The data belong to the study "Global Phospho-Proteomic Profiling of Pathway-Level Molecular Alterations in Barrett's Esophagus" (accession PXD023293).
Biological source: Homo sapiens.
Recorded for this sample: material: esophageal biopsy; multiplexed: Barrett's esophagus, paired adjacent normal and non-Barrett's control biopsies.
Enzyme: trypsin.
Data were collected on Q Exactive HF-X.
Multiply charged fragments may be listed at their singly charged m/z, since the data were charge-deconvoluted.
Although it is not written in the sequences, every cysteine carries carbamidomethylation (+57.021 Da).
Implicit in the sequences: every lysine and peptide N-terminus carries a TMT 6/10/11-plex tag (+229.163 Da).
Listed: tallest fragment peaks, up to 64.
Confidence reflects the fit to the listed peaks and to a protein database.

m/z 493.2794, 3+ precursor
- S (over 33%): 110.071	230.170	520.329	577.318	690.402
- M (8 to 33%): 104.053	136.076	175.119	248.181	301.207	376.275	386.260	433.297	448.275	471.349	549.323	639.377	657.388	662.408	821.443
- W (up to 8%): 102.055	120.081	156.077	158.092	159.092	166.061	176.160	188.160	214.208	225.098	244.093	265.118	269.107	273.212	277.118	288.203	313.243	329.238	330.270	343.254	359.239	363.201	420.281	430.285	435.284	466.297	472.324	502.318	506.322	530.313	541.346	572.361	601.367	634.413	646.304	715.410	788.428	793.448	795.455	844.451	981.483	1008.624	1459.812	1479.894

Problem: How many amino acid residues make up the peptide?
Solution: It has 9 residues.

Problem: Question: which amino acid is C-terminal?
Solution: K, that is, lysine.

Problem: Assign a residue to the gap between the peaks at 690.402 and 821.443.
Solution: Peak-to-peak difference 131.041; matches methionine (M), residue mass 131.040.

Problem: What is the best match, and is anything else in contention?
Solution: AFELMHSGK
Confidence: almost certain, 99%

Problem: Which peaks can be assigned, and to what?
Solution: 110.071: immonium H | 577.318: b3 | 520.329: y3 | 690.402: b4 | 230.170: intact tag | 433.297: y2 | 657.388: y4 | 821.443: b5 | 448.275: b2 | 639.377: y4-H2O | 549.323: a3 | 376.275: y1 | 301.207: b1 | 104.053: immonium M | 662.408: a4 | 102.055: immonium E | 120.081: immonium F | 793.448: a5 | 225.098: int HS | 273.212: a1 | 269.107: int MH | 420.281: a2 | 502.318: y3-H2O | 277.118: int FE | 788.428: y5

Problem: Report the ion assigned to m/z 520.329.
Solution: m/z 520.329 represents y3, namely the last 3 residues (SGK), charge 1+.

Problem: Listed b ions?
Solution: b1, b2, b3, b4 and b5.

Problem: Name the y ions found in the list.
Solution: y1, y2, y3, y4 and y5.

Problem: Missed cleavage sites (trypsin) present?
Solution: Zero.